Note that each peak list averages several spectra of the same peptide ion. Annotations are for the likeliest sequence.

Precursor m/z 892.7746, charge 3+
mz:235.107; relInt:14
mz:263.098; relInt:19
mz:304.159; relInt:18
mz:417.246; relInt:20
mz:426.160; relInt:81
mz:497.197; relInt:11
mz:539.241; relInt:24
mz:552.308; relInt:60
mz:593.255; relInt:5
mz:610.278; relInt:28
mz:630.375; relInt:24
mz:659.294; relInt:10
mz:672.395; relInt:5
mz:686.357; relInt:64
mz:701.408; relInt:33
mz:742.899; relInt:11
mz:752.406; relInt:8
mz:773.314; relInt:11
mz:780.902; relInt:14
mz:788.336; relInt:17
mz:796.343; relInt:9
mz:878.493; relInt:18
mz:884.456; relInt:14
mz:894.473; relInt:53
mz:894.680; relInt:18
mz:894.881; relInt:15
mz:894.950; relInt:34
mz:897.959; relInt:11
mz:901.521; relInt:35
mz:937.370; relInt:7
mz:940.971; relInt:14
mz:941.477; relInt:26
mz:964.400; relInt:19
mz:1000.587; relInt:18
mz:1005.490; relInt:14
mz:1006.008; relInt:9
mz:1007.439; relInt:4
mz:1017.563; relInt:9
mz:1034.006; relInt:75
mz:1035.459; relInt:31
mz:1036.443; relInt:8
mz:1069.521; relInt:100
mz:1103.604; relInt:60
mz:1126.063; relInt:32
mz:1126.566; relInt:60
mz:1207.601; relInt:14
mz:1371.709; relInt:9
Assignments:
| m/z | ion |
|---|---|
| 878.493 | y7+ |
| 1103.604 | y9+ |
| 552.308 | y9++ |
| 940.971 | y16++ |
| 1005.490 | y17++ |
| 1034.006 | y18++ |
| 1069.521 | y19++ |
| 1126.063 | y20++ |
| 1207.601 | y21++ |
| 263.098 | b2+ |
| 426.160 | b3+ |
| 539.241 | b4+ |
| 610.278 | b5+ |
| 796.343 | b7+ |
| 742.899 | y12-H2O++ |
| 235.107 | a2+ |
| 941.477 | y16++ isotope |
| 1006.008 | y17++ isotope |
| 1126.566 | y20++ isotope |
Best candidate: DFYIAGESYAGHYVPQLSQIVYR
ID confidence: probable
Lower-ranked matches: none found
Modified residues: none
Matched intensity: 56%
Cleavages seen: 8 of 22
Residues whose order the peaks leave open: D1-F2, S8-V14, P15-Q16, L17-R23

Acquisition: The biological material was derived from Zea mays. These are CID spectra.